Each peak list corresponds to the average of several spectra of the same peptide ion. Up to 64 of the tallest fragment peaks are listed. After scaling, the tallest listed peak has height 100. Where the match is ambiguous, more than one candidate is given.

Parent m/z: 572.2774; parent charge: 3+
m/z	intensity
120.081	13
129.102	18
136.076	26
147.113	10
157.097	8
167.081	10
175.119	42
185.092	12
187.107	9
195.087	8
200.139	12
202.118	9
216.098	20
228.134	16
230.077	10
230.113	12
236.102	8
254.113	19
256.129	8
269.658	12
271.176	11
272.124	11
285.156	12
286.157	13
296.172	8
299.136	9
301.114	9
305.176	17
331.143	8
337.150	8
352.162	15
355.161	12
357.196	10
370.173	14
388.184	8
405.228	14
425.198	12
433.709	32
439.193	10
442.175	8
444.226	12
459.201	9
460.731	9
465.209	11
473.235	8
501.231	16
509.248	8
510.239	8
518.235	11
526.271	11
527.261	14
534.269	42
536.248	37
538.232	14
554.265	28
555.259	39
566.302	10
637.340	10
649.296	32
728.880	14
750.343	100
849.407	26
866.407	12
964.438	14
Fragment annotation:
- y1 +R, 175.119
- y3 +MV, 405.228
- y4 +E, 534.269
- y5 +D, 649.296
- y6 +T, 750.343
- y7 +V, 849.407
- y8 +D, 964.438
- b2 +HG, 195.087
- b6, 566.302
- b7 +A, 637.340
- b9 +ND, 866.407
- b9++, 433.709
- int VAN, 285.156
- int AND, 301.114
Shortlist:
1. HGKGSVANDVTDEMVR [almost certain, 99%]
PTMs: none | Monoisotopic mass: 1713.8104 Da | Share of listed intensity explained: 36% | Order taken from the database: H1-G2, K3-V6, M14-V15

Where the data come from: The sample comes from Escherichia coli. Method used for fragmentation: HCD.